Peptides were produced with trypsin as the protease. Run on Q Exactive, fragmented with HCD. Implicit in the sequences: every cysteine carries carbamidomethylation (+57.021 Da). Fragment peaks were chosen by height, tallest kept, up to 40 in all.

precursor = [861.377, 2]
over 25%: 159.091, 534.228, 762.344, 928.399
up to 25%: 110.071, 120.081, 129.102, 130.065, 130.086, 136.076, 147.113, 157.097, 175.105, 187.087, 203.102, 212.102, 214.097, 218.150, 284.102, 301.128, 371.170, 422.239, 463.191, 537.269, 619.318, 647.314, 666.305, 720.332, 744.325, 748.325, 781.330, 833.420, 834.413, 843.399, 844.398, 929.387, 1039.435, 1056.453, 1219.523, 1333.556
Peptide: TTWNYQFDEN(deam)GFAK, 0.99
Elemental formula: C79H104N18O26; Share of listed intensity explained: 59%; Bond coverage: 10 of 13; Residues whose order the peaks leave open: Y5-Q6, G11-F12
Assignments: 120.081 -> Imm-F, 129.102 -> y1-H2O, 130.086 -> y1-NH3, 136.076 -> Imm-Y, 147.113 -> y1, 159.091 -> Imm-W, 175.105 -> a2, 203.102 -> b2, 218.150 -> y2, 301.128 -> int WN, 371.170 -> b3-H2O, 422.239 -> y4, 537.269 -> y5, 666.305 -> y6, 781.330 -> y7, 928.399 -> y8, 1039.435 -> b8-NH3, 1056.453 -> b8, 1219.523 -> y10, 1333.556 -> y11